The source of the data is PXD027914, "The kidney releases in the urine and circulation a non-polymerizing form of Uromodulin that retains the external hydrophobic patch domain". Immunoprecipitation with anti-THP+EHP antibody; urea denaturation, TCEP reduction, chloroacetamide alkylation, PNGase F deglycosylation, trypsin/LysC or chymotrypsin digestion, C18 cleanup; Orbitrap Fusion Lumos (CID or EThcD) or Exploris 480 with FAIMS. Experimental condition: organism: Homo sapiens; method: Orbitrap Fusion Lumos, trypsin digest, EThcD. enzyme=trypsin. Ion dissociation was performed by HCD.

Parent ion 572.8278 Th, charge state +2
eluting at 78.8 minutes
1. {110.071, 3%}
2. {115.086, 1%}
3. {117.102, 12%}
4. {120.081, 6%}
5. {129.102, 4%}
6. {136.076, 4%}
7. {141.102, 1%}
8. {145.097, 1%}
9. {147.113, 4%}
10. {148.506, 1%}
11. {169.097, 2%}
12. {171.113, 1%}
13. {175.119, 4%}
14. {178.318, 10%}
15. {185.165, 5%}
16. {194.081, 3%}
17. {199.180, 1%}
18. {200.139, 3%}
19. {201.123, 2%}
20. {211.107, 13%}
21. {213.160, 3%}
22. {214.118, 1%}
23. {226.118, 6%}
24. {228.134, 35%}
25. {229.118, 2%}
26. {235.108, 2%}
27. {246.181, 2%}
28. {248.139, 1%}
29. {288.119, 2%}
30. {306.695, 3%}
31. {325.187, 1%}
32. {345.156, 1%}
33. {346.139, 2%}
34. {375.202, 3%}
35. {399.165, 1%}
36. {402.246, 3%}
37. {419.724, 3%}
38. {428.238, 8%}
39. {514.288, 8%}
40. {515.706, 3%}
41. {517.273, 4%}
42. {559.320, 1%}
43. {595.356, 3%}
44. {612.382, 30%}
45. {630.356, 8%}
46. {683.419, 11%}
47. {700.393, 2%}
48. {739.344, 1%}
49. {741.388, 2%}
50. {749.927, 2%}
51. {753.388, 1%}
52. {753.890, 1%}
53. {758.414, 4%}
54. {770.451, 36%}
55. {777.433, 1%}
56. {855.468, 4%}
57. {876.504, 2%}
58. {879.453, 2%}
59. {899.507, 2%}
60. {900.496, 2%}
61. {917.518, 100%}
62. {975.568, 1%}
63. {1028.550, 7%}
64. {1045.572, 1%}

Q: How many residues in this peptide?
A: 10 amino acid residues.

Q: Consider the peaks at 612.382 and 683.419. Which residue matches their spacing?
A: Observed difference: 71.037. Matching residue: alanine (A). Residue mass: 71.037.

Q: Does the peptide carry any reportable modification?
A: Modifications to report: none.

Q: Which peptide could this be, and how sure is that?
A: VQFSAPINLR (confidence 99%)

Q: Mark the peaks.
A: immonium F = 120.081 | int. AP-CO = 141.102 | int. AP = 169.097 | y1 = 175.119 | a2 = 200.139 | b2-NH3 = 211.107 | b2 = 228.134 | int. FS = 235.108 | y5 2+ = 306.695 | int. PIN = 325.187 | b3 = 375.202 | y3 = 402.246 | y9-H2O 2+ = 514.288 | y5-NH3 = 595.356 | y5 = 612.382 | y6 = 683.419 | y7 = 770.451 | y8-H2O = 899.507 | y8-NH3 = 900.496 | y8 = 917.518 | y9-NH3 = 1028.550 | y9 = 1045.572

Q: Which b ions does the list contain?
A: b2 and b3.

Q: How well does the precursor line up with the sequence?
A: The theoretical value, m/z 572.8273, yields a relative error of +0.9 ppm.